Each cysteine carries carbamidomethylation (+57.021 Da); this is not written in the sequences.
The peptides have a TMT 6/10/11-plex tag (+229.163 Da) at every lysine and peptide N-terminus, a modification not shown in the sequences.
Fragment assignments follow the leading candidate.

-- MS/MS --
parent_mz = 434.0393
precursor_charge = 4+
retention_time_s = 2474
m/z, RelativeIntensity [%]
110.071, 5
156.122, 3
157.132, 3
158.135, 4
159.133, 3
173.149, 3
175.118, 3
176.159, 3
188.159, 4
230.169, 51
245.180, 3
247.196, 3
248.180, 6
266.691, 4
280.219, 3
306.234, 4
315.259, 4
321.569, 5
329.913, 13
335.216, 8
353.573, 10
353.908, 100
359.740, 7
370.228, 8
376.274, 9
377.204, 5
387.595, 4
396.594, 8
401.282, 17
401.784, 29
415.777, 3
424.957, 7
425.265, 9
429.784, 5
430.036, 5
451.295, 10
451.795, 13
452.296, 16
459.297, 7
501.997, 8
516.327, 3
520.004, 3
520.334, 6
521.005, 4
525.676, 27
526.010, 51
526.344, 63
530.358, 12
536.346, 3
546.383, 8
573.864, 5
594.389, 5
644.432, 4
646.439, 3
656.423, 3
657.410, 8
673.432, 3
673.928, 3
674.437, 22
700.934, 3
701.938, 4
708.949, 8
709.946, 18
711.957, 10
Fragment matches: 230.169 tag ion | 353.908 b3^3 | 376.274 y1 | 396.594 b4^3 | 429.784 precursor-NH3^4 | 430.036 precursor-NH3^4 13C | 530.358 b3^2 | 546.383 y3 | 573.864 y6^2 | 594.389 b4^2 | 656.423 y4-H2O | 657.410 y4-NH3 | 674.437 y4
Matches:
1) KKDQIGK	likely
Observed mass: 1732.128 Da

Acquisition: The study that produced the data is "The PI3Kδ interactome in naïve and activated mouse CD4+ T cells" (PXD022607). organism=Mus musculus. Sample details: material: CD4+ T cell blasts; extract: streptavidin affinity purification; mixed: p110δ-AviTag vs control pull-down, unstimulated vs TCR-stimulated. Proteolysis: trypsin. Acquired on Q Exactive Plus with HCD.